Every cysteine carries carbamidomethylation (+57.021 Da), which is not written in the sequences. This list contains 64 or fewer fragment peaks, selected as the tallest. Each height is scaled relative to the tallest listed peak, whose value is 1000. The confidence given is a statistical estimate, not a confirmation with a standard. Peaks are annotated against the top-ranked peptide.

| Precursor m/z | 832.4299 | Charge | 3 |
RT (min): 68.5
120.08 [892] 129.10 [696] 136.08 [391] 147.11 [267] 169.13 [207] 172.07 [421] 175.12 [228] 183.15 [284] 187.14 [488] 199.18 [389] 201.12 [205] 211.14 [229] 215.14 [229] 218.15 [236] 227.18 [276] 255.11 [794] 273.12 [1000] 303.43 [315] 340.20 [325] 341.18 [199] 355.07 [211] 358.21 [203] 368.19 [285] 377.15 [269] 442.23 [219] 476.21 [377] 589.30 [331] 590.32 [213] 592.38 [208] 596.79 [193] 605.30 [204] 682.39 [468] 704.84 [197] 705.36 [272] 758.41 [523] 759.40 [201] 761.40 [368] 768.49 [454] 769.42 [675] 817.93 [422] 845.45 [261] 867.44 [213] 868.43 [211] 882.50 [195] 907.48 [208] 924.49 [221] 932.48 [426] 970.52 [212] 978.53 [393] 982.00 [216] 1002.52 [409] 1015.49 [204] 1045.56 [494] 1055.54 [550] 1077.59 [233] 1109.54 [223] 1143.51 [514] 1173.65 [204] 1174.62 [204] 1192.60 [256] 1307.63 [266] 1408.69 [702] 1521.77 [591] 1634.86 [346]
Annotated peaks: 120.08 -> Imm-F, 129.10 -> y(1)-H2O, 147.11 -> y(1), 172.07 -> b(2), 187.14 -> internal-TI-CO, 199.18 -> internal-II-CO, 201.12 -> y(2)-NH3, 215.14 -> internal-TI, 218.15 -> y(2), 227.18 -> internal-II, 255.11 -> b(3)-H2O, 273.12 -> b(3), 368.19 -> b(4)-H2O, 377.15 -> internal-FDN, 442.23 -> internal-DNVI, 476.21 -> internal-FDNV, 592.38 -> y(5), 704.84 -> y(13)²⁺, 761.40 -> y(14)²⁺, 817.93 -> y(15)²⁺, 907.48 -> y(8), 924.49 -> y(17)²⁺, 978.53 -> y(9), 982.00 -> y(18)²⁺, 1055.54 -> y(19)²⁺, 1077.59 -> y(10), 1174.62 -> y(11)-H2O, 1307.63 -> y(12), 1408.69 -> y(13), 1521.77 -> y(14), 1634.86 -> y(15)
Top hit: GNTIFDNVIITDDVAEADKFVAK
Chance of being right: 0.99
Next best: nothing close
PTMs: none; Elemental formula: C111H175N27O38; Monoisotopic mass: 2494.2591 Da; Matched intensity: 55%; Bonds covered: 15 of 22; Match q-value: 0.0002; Measured neutral mass: 2494.268 Da; Order taken from the database: G1-N2, N7-V8, E16-D18, K19-V21

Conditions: Proteins were proteolysed with trypsin. The spectra were recorded with HCD fragmentation.